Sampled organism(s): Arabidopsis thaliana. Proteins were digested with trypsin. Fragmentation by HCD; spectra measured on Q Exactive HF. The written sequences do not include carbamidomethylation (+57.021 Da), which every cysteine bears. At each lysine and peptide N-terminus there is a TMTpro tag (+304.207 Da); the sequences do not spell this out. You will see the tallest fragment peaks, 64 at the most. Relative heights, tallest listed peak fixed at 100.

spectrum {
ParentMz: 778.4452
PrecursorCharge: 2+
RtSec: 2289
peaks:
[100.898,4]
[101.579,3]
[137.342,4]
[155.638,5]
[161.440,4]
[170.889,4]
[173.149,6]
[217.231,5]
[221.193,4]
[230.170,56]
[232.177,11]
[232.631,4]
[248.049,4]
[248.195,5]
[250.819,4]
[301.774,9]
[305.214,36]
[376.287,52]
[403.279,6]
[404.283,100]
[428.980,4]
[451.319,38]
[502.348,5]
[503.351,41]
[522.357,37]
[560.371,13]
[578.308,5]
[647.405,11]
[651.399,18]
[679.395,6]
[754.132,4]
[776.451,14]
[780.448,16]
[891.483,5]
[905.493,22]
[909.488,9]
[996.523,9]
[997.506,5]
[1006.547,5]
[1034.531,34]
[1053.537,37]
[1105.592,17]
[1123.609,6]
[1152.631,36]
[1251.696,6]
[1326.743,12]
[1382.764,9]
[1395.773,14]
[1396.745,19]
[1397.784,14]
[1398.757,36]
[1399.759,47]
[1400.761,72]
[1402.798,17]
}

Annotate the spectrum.
305.21 → cleaved tag
376.29 → a1
404.28 → b1
451.32 → y1
503.35 → b2
522.36 → y2
560.37 → b3
647.41 → b4
651.40 → y3
776.45 → b5
780.45 → y4
891.48 → y5-H2O
905.49 → b6
909.49 → y5
996.52 → y6
1034.53 → b7
1053.54 → y7

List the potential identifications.
VVGSEEEAK, 99%

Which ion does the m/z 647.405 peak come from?
Ion: b4. m/z: 647.405. Corresponds to the first 4 residues (VVGS), charge 1+.